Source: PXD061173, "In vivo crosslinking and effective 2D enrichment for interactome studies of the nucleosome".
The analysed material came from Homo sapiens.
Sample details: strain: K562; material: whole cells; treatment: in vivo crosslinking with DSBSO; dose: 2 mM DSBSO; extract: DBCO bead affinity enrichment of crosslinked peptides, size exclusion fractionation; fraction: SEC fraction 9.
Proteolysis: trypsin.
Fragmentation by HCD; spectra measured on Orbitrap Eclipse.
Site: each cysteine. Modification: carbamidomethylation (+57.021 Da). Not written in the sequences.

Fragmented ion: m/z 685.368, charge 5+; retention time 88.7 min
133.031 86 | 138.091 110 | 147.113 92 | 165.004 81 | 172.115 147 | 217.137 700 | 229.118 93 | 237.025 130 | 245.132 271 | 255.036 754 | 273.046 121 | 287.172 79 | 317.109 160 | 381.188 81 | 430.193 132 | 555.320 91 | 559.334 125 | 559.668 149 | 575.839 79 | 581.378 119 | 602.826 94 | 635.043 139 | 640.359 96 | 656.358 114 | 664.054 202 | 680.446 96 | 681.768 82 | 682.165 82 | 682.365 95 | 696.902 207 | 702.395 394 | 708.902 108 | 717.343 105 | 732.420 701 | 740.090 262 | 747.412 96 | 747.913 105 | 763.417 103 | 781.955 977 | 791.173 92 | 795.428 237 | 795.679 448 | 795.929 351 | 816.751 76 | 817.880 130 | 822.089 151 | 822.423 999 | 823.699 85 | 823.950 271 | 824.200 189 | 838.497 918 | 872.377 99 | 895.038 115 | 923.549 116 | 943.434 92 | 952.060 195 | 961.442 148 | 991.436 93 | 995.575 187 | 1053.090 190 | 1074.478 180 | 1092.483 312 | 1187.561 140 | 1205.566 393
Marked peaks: 147.113 [y1]; 217.137 [a2]; 229.118 [internal LD]; 245.132 [b2]; 317.109 [internal DSGG]; 559.334 [y15^3]; 559.668 [y15^3+i]; 575.839 [y10^2]; 635.043 [y18^3]; 640.359 [y11^2]; 664.054 [y19^3]; 681.768 [p-H2O^5]; 696.902 [y12^2]; 702.395 [y20^3]; 717.343 [b12^2]; 732.420 [y13^2]; 740.090 [y21^3]; 781.955 [y14^2]; 817.880 [b15^2]; 838.497 [y15^2]; 895.038 [y16^2]; 923.549 [y17^2]; 952.060 [y18^2]; 991.436 [b8]; 995.575 [y19^2]; 1053.090 [y20^2]; 1074.478 [b9-H2O]; 1092.483 [b9]; 1187.561 [b10-H2O]; 1205.566 [b10]
Candidates, best first:
1) MLEGPHYYTILDSGGIIVAIEHSSRPINVIK (prob. 99%)
PTMs: none | Calculated monoisotopic mass: 3421.8068 Da | Bond coverage: 16 of 30 | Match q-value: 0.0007 | Protein: Sortilin (SORT1, Q99523) | Precursor neutral mass: 3421.804 Da | Residues the ladder does not order: M1-L2, E3-Y8, H22-I30